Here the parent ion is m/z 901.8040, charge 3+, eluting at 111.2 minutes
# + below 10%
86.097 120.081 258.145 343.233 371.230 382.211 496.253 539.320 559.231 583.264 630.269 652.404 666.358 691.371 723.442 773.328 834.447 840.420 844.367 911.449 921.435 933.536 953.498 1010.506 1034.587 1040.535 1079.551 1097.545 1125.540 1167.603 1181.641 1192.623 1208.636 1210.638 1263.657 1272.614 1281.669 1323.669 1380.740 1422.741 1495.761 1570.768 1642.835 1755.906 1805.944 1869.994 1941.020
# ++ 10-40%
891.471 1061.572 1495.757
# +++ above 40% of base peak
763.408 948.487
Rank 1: LSGLPALADDSGLAVDFLGGAPGIYSAR, 0.50 / ISGLPALADDSGLAVDFLGGAPGIYSAR, 0.50
Neutral mass: 2702.390 Da
Interpreted peaks (top candidate):
496.253,y_4
666.358,y_6
763.408,y_7
382.211,y_7^2
834.447,y_8
891.471,y_9
948.487,y_10
1061.572,y_11
1208.636,y_12
1323.669,y_13
1422.741,y_14
258.145,b_3
371.230,b_4
539.320,b_6
652.404,b_7
723.442,b_8
953.498,b_10
1040.535,b_11
1097.545,b_12
1210.638,b_13
1281.669,b_14
1380.740,b_15
1495.761,b_16
1642.835,b_17
1755.906,b_18
1941.020,b_21
1079.551,b_12-H2O
1192.623,b_13-H2O
1263.657,b_14-H2O
343.233,a_4
86.097,immonium L/I
120.081,immonium F

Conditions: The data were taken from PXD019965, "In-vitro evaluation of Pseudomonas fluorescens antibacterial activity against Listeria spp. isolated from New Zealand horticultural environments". Species of origin: Pseudomonas fluorescens. Digestion of the proteins employed trypsin. Instrument: TripleTOF 6600.